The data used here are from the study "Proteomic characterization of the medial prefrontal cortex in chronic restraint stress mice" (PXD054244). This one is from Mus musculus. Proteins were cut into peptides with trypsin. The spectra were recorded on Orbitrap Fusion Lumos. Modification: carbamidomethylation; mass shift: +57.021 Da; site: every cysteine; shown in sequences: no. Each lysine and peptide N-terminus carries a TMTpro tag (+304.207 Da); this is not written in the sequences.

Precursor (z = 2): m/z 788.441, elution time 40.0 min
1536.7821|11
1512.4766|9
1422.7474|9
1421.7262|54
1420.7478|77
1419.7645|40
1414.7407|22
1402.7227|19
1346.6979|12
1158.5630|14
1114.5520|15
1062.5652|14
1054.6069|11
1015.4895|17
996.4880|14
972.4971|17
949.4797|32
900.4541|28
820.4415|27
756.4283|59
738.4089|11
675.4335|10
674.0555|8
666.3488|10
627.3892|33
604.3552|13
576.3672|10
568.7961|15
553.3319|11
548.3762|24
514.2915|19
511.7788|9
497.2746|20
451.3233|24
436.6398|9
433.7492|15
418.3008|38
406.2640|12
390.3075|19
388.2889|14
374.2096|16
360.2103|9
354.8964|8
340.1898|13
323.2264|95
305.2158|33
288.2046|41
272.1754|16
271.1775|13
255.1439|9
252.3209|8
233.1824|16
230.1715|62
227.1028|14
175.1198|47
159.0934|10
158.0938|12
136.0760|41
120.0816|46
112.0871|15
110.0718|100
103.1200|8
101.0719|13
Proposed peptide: IGETDELPEIR, probability 90%
Modified residues: only the fixed ones
Theoretical neutral mass: 1574.8476 Da
Bond coverage: 7 of 10
Protein: Bridge-like lipid transfer protein family member 1 (Bltp1, A2AAE1)
Residues: 3638-3648
Residues the ladder does not order: G2-E3, T4-D5, P8-E9
Fragment matches: 175.1198 is y1, 288.2046 is y2, 514.2915 is y4, 627.3892 is y5, 756.4283 is y6, 972.4971 is y8, 1158.5630 is y10, 418.3008 is b1, 604.3552 is b3, 820.4415 is b5, 949.4797 is b6, 1062.5652 is b7, 158.0938 is y1-17, 271.1775 is y2-17, 497.2746 is y4-17, 738.4089 is y6-18, 390.3075 is a1, 576.3672 is a3, 340.1898 is internal ELP, 112.0871 is imm R-17, 305.2158 is cleaved tag